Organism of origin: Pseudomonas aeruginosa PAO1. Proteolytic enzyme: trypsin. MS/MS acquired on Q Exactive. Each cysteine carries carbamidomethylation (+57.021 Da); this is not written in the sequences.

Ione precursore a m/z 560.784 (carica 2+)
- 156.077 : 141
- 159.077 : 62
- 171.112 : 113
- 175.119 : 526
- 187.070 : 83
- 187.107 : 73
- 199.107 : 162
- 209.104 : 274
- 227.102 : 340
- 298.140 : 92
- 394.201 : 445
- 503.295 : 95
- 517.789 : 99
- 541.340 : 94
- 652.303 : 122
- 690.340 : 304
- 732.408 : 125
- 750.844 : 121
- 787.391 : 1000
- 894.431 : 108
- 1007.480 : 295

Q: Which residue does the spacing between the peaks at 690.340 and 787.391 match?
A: That is a gap of 97.051, so it matches proline (P) (residue mass 97.053).

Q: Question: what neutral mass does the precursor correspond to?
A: First m/z − 1.00728, then × 2: 1119.553 Da.

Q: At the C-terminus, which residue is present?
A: R, that is, arginine.

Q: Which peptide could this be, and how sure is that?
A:
* IGYPEASVER, 0.99

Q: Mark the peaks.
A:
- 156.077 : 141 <?>
- 159.077 : 62 <internal AS>
- 171.112 : 113 <b2>
- 175.119 : 526 <y1>
- 187.070 : 83 <?>
- 187.107 : 73 <internal SV>
- 199.107 : 162 <internal PE-CO>
- 209.104 : 274 <?>
- 227.102 : 340 <internal PE>
- 298.140 : 92 <internal PEA>
- 394.201 : 445 <y7++>
- 503.295 : 95 <?>
- 517.789 : 99 <?>
- 541.340 : 94 <?>
- 652.303 : 122 <?>
- 690.340 : 304 <y6>
- 732.408 : 125 <?>
- 750.844 : 121 <?>
- 787.391 : 1000 <y7>
- 894.431 : 108 <?>
- 1007.480 : 295 <y9>

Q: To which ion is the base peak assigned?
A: Peak at m/z 787.391, assigned y7: the last 7 residues (PEASVER), charge 1+.